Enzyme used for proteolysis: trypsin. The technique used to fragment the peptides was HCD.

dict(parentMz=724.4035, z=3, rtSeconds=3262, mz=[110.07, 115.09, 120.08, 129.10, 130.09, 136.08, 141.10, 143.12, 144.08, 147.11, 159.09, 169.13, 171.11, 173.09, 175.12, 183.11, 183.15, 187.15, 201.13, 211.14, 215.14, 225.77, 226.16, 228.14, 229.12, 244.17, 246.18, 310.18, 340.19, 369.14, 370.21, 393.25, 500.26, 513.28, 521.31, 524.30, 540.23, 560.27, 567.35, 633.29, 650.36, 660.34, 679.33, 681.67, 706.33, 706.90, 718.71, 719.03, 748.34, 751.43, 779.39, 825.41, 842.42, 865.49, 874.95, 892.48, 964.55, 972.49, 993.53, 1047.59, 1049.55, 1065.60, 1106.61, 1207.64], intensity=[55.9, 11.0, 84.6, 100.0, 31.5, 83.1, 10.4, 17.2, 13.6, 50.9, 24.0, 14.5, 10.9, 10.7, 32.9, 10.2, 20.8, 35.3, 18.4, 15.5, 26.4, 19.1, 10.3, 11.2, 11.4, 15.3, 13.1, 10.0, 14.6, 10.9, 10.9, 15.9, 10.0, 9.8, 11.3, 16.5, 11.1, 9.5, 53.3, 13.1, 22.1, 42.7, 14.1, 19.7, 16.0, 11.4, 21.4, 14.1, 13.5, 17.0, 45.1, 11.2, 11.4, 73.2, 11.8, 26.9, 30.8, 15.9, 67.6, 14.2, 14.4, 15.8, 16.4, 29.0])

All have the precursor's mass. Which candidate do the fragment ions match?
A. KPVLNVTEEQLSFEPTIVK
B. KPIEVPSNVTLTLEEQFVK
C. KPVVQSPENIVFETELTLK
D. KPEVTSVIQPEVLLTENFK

B

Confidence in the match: confident
Explained peaks: 129.10 (y1-18); 120.08 (Imm-F); 865.49 (b8); 993.53 (y8); 567.35 (b5); 147.11 (y1); 779.39 (y6); 187.15 (TL-28 internal); 130.09 (y1-17); 964.55 (b9); 1207.64 (y10); 892.48 (y7); 215.14 (TL internal); 650.36 (y5); 183.15 (PI-28 internal); 201.13 (VT internal); 751.43 (b7); 524.30 (b10-18^2+); 1106.61 (y9); 393.25 (y3); 1065.60 (b10); 211.14 (PI internal); 1047.59 (b10-18); 246.18 (y2); 521.31 (y4); 226.16 (b2); 183.11 (VT-18 internal)